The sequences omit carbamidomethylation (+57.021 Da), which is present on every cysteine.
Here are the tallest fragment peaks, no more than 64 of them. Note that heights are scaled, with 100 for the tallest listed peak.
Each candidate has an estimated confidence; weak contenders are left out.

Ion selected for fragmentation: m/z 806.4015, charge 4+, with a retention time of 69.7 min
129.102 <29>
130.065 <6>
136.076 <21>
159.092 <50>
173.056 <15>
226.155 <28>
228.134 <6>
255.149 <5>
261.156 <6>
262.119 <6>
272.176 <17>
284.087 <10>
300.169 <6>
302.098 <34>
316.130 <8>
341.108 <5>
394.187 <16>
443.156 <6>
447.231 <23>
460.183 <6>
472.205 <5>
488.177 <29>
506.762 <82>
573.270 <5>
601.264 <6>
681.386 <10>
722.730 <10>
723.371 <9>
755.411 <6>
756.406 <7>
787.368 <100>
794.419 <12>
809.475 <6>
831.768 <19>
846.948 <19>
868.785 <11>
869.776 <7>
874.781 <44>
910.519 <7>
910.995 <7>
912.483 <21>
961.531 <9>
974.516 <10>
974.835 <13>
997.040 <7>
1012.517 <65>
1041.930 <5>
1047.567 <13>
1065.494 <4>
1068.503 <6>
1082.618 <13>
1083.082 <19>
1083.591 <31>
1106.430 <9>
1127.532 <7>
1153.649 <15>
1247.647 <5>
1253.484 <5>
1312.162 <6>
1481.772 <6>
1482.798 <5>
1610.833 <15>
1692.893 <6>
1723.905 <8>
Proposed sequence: DGEWIENDVATATKPELILDPKPGADGTNR 0.99
Mods: none
Formula: C139H220N38O50
Monoisotopic mass: 3221.5841 Da
Intensity explained: 72%
Backbone bonds with an ion: 16 of 29
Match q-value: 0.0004
Observed mass: 3221.577 Da
Annotated peaks:
  159.092 immonium W
  173.056 b2
  226.155 int(KP)
  272.176 int(WI-CO)
  284.087 b3-H2O
  300.169 int(WI)
  302.098 b3
  316.130 int(EW)
  394.187 y8^2
  447.231 y4
  460.183 a4
  472.205 int(IEND)
  488.177 b4
  506.762 y10^2
  573.270 a5
  601.264 b5
  681.386 int(PELILD)
  755.411 y22^3
  787.368 y8
  831.768 y24^3
  846.948 y16^2
  874.781 y25^3
  910.995 y17^2
  912.483 y26^3
  961.531 y18^2
  997.040 y19^2
  1012.517 y10
  1047.567 y20^2
  1083.082 y21^2
  1083.591 y21^2 iso1
  1127.532 y11
  1692.893 y16

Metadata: Digestion of the proteins employed trypsin. Mass spectrometer Q Exactive, fragmentation HCD.